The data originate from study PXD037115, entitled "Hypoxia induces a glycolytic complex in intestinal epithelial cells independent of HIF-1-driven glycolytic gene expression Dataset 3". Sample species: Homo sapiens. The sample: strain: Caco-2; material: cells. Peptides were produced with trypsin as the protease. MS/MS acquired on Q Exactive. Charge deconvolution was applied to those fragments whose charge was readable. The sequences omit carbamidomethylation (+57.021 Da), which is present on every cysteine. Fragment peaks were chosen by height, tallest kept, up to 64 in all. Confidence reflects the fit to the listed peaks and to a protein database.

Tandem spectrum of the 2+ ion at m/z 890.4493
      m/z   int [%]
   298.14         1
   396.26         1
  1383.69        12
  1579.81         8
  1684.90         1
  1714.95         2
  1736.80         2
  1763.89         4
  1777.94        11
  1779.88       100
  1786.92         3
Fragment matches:
* 298.14 = b3
* 1383.69 = y13
* 1579.81 = y15
* 1779.88 = precursor
Candidate: AEPVPGIKAEPDESNAR, 0.60
Measured neutral mass: 1778.884 Da